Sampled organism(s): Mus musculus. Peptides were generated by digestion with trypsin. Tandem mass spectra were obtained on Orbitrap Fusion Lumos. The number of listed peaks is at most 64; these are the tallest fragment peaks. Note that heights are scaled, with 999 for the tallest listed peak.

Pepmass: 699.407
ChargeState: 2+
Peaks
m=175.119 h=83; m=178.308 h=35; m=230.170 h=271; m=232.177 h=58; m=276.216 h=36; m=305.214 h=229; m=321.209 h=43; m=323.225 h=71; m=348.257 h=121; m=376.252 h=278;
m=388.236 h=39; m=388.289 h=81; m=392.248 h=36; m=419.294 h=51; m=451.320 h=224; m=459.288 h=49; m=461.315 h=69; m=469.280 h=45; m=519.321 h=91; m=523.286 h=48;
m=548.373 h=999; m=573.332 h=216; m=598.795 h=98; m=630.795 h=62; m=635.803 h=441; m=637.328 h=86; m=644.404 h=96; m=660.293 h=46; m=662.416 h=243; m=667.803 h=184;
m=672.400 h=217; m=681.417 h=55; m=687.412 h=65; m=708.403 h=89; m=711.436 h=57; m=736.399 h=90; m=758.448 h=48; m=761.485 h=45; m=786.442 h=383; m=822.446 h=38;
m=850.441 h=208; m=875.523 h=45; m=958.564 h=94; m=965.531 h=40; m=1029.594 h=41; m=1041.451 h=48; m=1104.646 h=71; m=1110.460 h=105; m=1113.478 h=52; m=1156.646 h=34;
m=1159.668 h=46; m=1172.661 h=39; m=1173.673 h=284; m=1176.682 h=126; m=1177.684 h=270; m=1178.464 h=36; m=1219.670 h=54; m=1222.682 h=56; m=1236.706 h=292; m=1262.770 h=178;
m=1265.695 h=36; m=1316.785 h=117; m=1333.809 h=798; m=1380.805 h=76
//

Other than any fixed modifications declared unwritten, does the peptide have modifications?
Reportable modification: yes; a TMTpro tag on the N-terminus, oxidation on M2 and a TMTpro tag on K7.

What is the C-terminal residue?
Lysine, written K.

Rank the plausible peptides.
(tmtpro)-AM(ox)NVNPK(tmtpro), very high, 99%

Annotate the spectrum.
- 548.373: y2
- 786.442: b5-CH4SO
- 376.252: b1
- 662.416: y3
- 305.214: tag ion
- 451.320: y1
- 672.400: b4-CH4SO
- 573.332: b3-CH4SO
- 850.441: b5
- 348.257: a1
- 644.404: y3-H2O
- 958.564: y6-CH4SO
- 736.399: b4
- 708.403: a4
- 637.328: b3
- 459.288: b2-CH4SO
- 523.286: b2
- 875.523: y5
- 761.485: y4
- 822.446: a5

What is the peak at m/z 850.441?
m/z 850.441 represents b5, namely the first 5 residues (AMNVN), charge 1+.

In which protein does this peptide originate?
Mitochondria-eating protein (Spata18, Q0P557), residues 397 to 403.

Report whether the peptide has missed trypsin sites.
It has none.